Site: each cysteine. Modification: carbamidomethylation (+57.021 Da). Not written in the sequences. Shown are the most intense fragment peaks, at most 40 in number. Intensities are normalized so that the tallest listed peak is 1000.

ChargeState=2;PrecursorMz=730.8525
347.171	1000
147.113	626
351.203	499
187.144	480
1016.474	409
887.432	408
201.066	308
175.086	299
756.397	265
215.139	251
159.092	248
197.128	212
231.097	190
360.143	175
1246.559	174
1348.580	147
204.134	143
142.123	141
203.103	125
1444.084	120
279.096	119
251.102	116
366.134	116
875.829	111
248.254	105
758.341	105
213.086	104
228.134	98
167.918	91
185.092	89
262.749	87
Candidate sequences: {"ITTEEMYEIFGK": "99%"}
Calculated monoisotopic mass: 1459.6905 Da | Intensity explained: 54% | Backbone bonds with an ion: 7 of 11 | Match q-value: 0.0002 | Protein: Splicing factor 3B subunit 6-like protein (sftb-6, Q8ITY4) | Taxon: Caenorhabditis elegans
Ion assignments: 147.113 y1; 351.203 y3; 187.144 a2; 1016.474 y8; 887.432 y7; 756.397 y6; 215.139 b2; 197.128 b2-H2O; 231.097 int. TE; 1246.559 y10; 204.134 y2; 203.103 int. TT; 213.086 int. TE-H2O; 185.092 int. TT-H2O

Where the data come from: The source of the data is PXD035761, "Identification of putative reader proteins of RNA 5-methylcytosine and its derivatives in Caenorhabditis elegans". The sample analysed here came from Caenorhabditis elegans. Experimental condition: material: whole worm lysate, RNA bait pulldown; time: gravid adult; medium: NGM plates with E. coli HB101. Proteolysis: trypsin. Instrument = Q Exactive. Note that fragments of known charge are reported as if singly charged.